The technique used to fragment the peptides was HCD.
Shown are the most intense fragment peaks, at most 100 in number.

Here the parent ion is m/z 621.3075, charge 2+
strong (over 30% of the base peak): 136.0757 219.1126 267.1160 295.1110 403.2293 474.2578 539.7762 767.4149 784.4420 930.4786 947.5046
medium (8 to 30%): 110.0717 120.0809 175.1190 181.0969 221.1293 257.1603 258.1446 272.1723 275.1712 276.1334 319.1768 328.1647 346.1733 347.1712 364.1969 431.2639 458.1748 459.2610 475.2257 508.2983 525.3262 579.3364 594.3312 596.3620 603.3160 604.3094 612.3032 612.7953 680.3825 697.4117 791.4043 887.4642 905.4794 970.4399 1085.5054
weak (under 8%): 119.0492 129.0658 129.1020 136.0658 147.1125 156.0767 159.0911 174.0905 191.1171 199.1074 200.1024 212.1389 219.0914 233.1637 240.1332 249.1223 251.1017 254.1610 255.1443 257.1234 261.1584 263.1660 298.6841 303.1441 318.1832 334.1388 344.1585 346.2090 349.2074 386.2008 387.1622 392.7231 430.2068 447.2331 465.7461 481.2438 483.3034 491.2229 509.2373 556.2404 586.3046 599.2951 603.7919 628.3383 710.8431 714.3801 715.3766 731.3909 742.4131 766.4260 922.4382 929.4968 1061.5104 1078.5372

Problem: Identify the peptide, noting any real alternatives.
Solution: YMYSTAPRPR
ID confidence: near certain
Other possibilities: -

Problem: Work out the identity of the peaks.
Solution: 136.08 [immonium Y], 175.12 [y1], 251.10 [internal YS], 254.16 [y2-H2O], 255.14 [y2-NH3], 267.12 [a2], 272.17 [y2], 295.11 [b2], 298.68 [y5^2], 349.21 [y6^2], 392.72 [y7^2], 458.17 [b3], 465.75 [y8-NH3^2], 474.26 [y8^2], 508.30 [y4-NH3], 525.33 [y4], 539.78 [y9^2], 579.34 [y5-NH3], 596.36 [y5], 612.30 [precursor-H2O^2], 612.80 [precursor-NH3^2], 680.38 [y6-NH3], 697.41 [y6], 766.43 [y7-H2O], 767.41 [y7-NH3], 784.44 [y7], 929.50 [y8-H2O], 930.48 [y8-NH3], 947.50 [y8], 970.44 [b8], 1061.51 [y9-NH3], 1078.54 [y9]

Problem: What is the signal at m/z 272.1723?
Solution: m/z 272.1723: y2, the last 2 residues (PR), charge 1+.

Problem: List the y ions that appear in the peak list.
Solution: y1, y2, y4, y5, y6, y7, y8 and y9.

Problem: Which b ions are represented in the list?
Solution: b2, b3 and b8.

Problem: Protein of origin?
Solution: [Pyruvate dehydrogenase (acetyl-transferring)] kinase isozyme 1, mitochondrial (PDK1, Q15118), residues 334 to 343.